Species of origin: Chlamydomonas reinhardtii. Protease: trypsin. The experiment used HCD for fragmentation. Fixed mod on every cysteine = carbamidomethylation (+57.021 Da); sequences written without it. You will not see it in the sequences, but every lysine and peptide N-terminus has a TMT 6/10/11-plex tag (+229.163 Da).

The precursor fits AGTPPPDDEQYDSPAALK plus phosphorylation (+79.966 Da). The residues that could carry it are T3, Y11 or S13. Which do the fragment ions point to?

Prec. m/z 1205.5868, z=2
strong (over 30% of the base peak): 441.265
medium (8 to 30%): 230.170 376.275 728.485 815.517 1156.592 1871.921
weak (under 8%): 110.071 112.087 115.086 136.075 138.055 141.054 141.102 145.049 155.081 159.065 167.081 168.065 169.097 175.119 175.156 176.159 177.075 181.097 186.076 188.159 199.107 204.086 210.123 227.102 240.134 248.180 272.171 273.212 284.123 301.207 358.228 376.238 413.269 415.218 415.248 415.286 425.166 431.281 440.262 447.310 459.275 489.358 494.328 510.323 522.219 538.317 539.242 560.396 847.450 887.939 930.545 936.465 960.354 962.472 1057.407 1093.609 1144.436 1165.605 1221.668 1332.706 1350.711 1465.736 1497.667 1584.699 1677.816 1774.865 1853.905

The observation of y14++ at 887.939, y14+ at 1774.865 and y15+ at 1871.921 is consistent with T3 and inconsistent with Y11. Supporting ion data: y6+ at 815.517, y14+ at 1774.865 and y15+ at 1871.921. Fit: T3, not S13. The position is T3, as in AGT[Phospho]PPPDDEQYDSPAALK.

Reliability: 99%
Explained peaks:
- 136.08: Imm-Y
- 141.10: int(PA-CO)
- 169.10: int(PA)
- 230.17: cleaved tag
- 240.13: int(PAA)
- 273.21: a1+
- 301.21: b1+
- 358.23: b2+
- 376.28: y1+
- 425.17: int(PPDD)
- 441.27: b3-H3PO4+
- 489.36: y2+
- 522.22: int(PPPDD)
- 538.32: b4-H3PO4+
- 539.24: b3+
- 560.40: y3+
- 728.49: y5+
- 815.52: y6+
- 847.45: b7-H3PO4+
- 887.94: y14++
- 930.55: y7+
- 936.47: y15++
- 962.47: b8-H3PO4+
- 1093.61: y8+
- 1156.59: precursor-H3PO4++
- 1221.67: y9+
- 1332.71: y10-H2O+
- 1350.71: y10+
- 1465.74: y11+
- 1497.67: b12-H3PO4+
- 1584.70: b13-H3PO4+
- 1677.82: y13+
- 1774.87: y14+
- 1853.91: y15-H2O+
- 1871.92: y15+